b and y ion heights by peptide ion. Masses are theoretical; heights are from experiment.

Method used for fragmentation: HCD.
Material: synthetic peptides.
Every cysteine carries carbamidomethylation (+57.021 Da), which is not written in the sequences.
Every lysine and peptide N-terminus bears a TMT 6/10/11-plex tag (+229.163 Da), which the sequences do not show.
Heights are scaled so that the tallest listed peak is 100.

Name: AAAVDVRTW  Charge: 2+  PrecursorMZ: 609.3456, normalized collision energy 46
pic 205.097 / 21 y1
pic 301.207 / 37 b1
pic 306.145 / 24 y2
pic 372.244 / 48 b2
pic 443.282 / 72 b3
pic 462.246 / 7 y3
pic 542.350 / 26 b4
pic 561.314 / 87 y4
pic 657.377 / 100 b5
pic 756.445 / 7 b6
pic 846.447 / 3 y7
pic 917.484 / 3 y8

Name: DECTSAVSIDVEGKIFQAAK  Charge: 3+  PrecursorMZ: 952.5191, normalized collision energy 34
pic 345.197 / 71 b1
pic 376.276 / 89 y1
pic 447.313 / 37 y2
pic 474.240 / 40 b2
pic 518.350 / 42 y3
pic 632.413 / 12 y7++
pic 634.270 / 18 b3
pic 646.409 / 29 y4
pic 660.924 / 68 y8++
pic 725.445 / 29 y9++
pic 735.318 / 17 b4
pic 774.979 / 100 y10++
pic 793.477 / 45 y5
pic 822.350 / 28 b5
pic 832.493 / 18 y11++
pic 889.035 / 10 y12++
pic 893.387 / 60 b6
pic 906.561 / 28 y6
pic 932.551 / 47 y13++
pic 975.498 / 66 b14++
pic 982.085 / 12 y14++
pic 992.456 / 54 b7
pic 1017.604 / 9 y15++
pic 1032.040 / 34 b15++
pic 1061.120 / 11 y16++
pic 1079.488 / 18 b8
pic 1105.574 / 6 b16++
pic 1111.643 / 6 y17++
pic 1169.604 / 23 b17++
pic 1191.659 / 14 y18++
pic 1192.572 / 11 b9
pic 1205.122 / 20 b18++
pic 1240.641 / 10 b19++
pic 1256.180 / 11 y19++
pic 1307.599 / 39 b10
pic 1320.840 / 16 y8
pic 1406.667 / 8 b11
pic 1449.883 / 7 y9
pic 1535.710 / 9 b12

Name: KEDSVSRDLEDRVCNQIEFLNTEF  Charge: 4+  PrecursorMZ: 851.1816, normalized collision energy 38
pic 166.086 / 21 y1
pic 295.129 / 2 y2
pic 358.739 / 1 b2++
pic 396.177 / 2 y3
pic 416.252 / 9 b3++
pic 459.258 / 3 b8+++
pic 539.966 / 2 b10+++
pic 552.819 / 1 b6++
pic 578.309 / 7 b11+++
pic 587.428 / 2 b1
pic 630.342 / 2 b12+++
pic 630.869 / 5 b7++
pic 688.383 / 12 b8++
pic 716.471 / 3 b2
pic 744.925 / 2 b9++
pic 754.723 / 7 b15+++
pic 797.409 / 24 b16+++
pic 809.446 / 8 b10++
pic 831.498 / 23 b3
pic 835.104 / 16 b17+++
pic 866.960 / 20 b11++
pic 878.118 / 100 b18+++
pic 927.141 / 40 b19+++
pic 964.836 / 17 b20+++
pic 1002.850 / 18 b21+++
pic 1131.581 / 1 b15++
pic 1316.674 / 2 b18++
pic 1390.208 / 2 b19++

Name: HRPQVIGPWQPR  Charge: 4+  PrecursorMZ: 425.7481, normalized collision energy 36
pic 136.589 / 4 y2++
pic 175.119 / 27 y1
pic 262.169 / 1 b2++
pic 272.172 / 41 y2
pic 310.695 / 2 b3++
pic 342.185 / 1 y5++
pic 367.229 / 2 b1
pic 374.724 / 15 b4++
pic 400.230 / 17 y3
pic 424.259 / 19 b5++
pic 480.801 / 16 b6++
pic 509.311 / 100 b7++
pic 523.330 / 2 b2
pic 557.838 / 7 b8++
pic 586.310 / 14 y4
pic 650.877 / 3 b9++
pic 683.362 / 2 y5
pic 740.384 / 2 y6
pic 748.442 / 2 b4
pic 847.510 / 3 b5
pic 960.594 / 1 b6
pic 1017.616 / 3 b7

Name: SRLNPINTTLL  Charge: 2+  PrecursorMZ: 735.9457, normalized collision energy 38
pic 132.102 / 4 y1
pic 245.186 / 20 y2
pic 346.234 / 2 y3
pic 399.245 / 29 b5++
pic 447.281 / 3 y4
pic 455.787 / 37 b6++
pic 473.303 / 8 b2
pic 512.809 / 81 b7++
pic 561.324 / 2 y5
pic 563.333 / 76 b8++
pic 577.848 / 16 y10++
pic 586.387 / 4 b3
pic 613.856 / 100 b9++
pic 670.398 / 25 b10++
pic 700.430 / 24 b4
pic 771.461 / 3 y7
pic 797.483 / 3 b5
pic 910.567 / 13 b6
pic 1024.610 / 16 b7
pic 1125.658 / 5 b8
pic 1154.689 / 5 y10
pic 1226.705 / 10 b9

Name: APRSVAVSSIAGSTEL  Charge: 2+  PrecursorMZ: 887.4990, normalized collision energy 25
pic 261.145 / 4 y2
pic 301.207 / 11 b1
pic 362.192 / 4 y3
pic 542.819 / 5 b9++
pic 577.283 / 7 y6
pic 599.361 / 13 b10++
pic 634.880 / 21 b11++
pic 663.391 / 11 b12++
pic 706.907 / 20 b13++
pic 737.399 / 3 y15++
pic 757.430 / 22 b14++
pic 821.952 / 100 b15++
pic 864.431 / 3 y9
pic 910.567 / 8 b7
pic 1084.631 / 3 b9
pic 1197.715 / 10 b10
pic 1268.752 / 11 b11
pic 1473.791 / 6 y15

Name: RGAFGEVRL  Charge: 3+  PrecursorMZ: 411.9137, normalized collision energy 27
pic 132.102 / 5 y1
pic 193.639 / 4 b1++
pic 222.150 / 3 b2++
pic 257.669 / 2 b3++
pic 288.203 / 3 y2
pic 331.203 / 4 b4++
pic 359.714 / 6 b5++
pic 360.706 / 5 y6++
pic 387.271 / 45 y3
pic 424.235 / 100 b6++
pic 424.735 / 37 y8++
pic 473.769 / 14 b7++
pic 516.314 / 7 y4
pic 573.336 / 33 y5
pic 720.404 / 7 y6
pic 791.441 / 2 y7
pic 848.462 / 4 y8

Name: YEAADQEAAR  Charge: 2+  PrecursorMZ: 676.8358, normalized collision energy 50
pic 175.119 / 100 y1
pic 246.156 / 14 y2
pic 317.193 / 36 y3
pic 393.234 / 34 b1
pic 446.236 / 7 y4
pic 522.276 / 54 b2
pic 574.294 / 36 y5
pic 593.313 / 49 b3
pic 664.350 / 26 b4
pic 689.321 / 3 y6
pic 760.358 / 2 y7
pic 779.377 / 43 b5
pic 831.396 / 6 y8
pic 907.436 / 6 b6
pic 960.438 / 1 y9
pic 1036.479 / 1 b7

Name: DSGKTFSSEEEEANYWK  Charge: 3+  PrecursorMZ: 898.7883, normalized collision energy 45
pic 345.197 / 92 b1
pic 376.276 / 100 y1
pic 423.758 / 6 b4++
pic 432.229 / 16 b2
pic 474.282 / 6 b5++
pic 489.251 / 18 b3
pic 547.816 / 14 b6++
pic 562.355 / 45 y2
pic 591.332 / 15 b7++
pic 634.848 / 12 b8++
pic 699.369 / 22 b9++
pic 725.418 / 15 y3
pic 763.891 / 16 b10++
pic 828.412 / 18 b11++
pic 839.461 / 4 y4
pic 846.509 / 8 b4
pic 892.933 / 10 b12++
pic 910.498 / 10 y5

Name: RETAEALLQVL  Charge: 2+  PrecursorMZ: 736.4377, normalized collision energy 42
pic 132.102 / 13 y1
pic 231.170 / 9 y2
pic 386.271 / 8 b1
pic 408.724 / 74 b5++
pic 444.243 / 100 b6++
pic 500.785 / 89 b7++
pic 515.314 / 3 b2
pic 557.327 / 25 b8++
pic 616.362 / 2 b3
pic 621.356 / 14 b9++
pic 687.399 / 3 b4
pic 816.441 / 31 b5
pic 887.478 / 42 b6
pic 957.562 / 1 y9
pic 1000.562 / 36 b7
pic 1113.646 / 14 b8
pic 1241.705 / 4 b9

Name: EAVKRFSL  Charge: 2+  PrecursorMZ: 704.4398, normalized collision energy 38
pic 219.134 / 4 y2
pic 359.213 / 77 b1
pic 430.250 / 43 b2
pic 440.284 / 7 y5++
pic 443.792 / 15 b4++
pic 489.819 / 9 y6++
pic 521.842 / 82 b5++
pic 525.337 / 100 y7++
pic 529.318 / 34 b3
pic 595.377 / 20 b6++
pic 638.893 / 41 b7++
pic 879.561 / 14 y5
pic 886.576 / 9 b4
pic 978.630 / 13 y6
pic 1049.667 / 45 y7

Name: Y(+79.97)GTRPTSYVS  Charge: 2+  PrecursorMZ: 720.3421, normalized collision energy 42
pic 106.050 / 9 y1
pic 205.118 / 73 y2
pic 473.200 / 100 b1
pic 493.239 / 17 b6++
pic 530.221 / 51 b2
pic 536.755 / 35 b7++
pic 618.287 / 74 b8++
pic 631.269 / 94 b3
pic 653.314 / 37 y6
pic 667.821 / 75 b9++
pic 787.370 / 53 b4
pic 809.415 / 20 y7
pic 910.463 / 11 y8
pic 967.484 / 47 y9

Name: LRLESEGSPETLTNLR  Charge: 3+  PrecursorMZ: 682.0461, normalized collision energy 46
pic 175.119 / 100 y1
pic 250.181 / 33 b2++
pic 288.203 / 21 y2
pic 306.723 / 2 b3++
pic 343.254 / 30 b1
pic 371.245 / 23 b4++
pic 402.246 / 16 y3
pic 414.761 / 8 b5++
pic 479.282 / 26 b6++
pic 499.355 / 12 b2
pic 503.294 / 37 y4
pic 507.793 / 27 b7++
pic 551.309 / 51 b8++
pic 599.835 / 12 b9++
pic 612.439 / 3 b3
pic 616.378 / 27 y5
pic 664.356 / 43 b10++
pic 714.880 / 8 b11++
pic 717.425 / 57 y6
pic 741.482 / 10 b4
pic 771.422 / 3 b12++
pic 846.468 / 37 y7
pic 935.510 / 1 b15++
pic 943.521 / 31 y8
pic 957.557 / 12 b6
pic 1014.578 / 13 b7
pic 1030.553 / 3 y9
pic 1087.574 / 8 y10
pic 1101.610 / 14 b8
pic 1216.617 / 2 y11
pic 1303.649 / 3 y12
pic 1327.706 / 4 b10
pic 1432.691 / 2 y13
pic 1545.776 / 1 y14